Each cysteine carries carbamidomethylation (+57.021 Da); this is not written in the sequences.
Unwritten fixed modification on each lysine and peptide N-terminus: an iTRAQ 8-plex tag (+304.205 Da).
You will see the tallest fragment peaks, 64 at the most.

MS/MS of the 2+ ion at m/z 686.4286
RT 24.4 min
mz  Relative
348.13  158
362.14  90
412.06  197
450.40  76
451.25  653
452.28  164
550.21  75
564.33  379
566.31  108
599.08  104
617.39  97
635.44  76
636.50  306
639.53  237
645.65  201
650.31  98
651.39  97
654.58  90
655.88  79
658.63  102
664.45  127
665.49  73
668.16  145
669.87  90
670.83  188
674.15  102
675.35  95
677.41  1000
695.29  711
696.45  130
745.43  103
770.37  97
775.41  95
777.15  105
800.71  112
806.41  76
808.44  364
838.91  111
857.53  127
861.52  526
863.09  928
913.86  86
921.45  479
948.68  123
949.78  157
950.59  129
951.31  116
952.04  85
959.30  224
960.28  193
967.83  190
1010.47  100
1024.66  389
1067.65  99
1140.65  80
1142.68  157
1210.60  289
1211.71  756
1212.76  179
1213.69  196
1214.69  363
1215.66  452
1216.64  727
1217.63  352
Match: GFGEILK (secure, 99%)
PTMs: only the fixed ones | Chemical formula: C50[13C]14H106N14[15N]2O16 | Calculated mass: 1370.8383 Da | Precursor mass error: +3.2 ppm | Bonds covered: 5 of 6 | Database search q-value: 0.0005 | Order not shown by the fragments: F2-G3
Assignments:
362.14 → b1
451.25 → y1
452.28 → y1 isotope
564.33 → y2
566.31 → b3
695.29 → b4
696.45 → b4 isotope
806.41 → y4
808.44 → b5
921.45 → b6
1010.47 → y6

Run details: Source organism: Saccharomyces cerevisiae. Proteolytic enzyme: trypsin. Precursors were fragmented using CID. The fragment scans are low resolution (about ±0.5 m/z).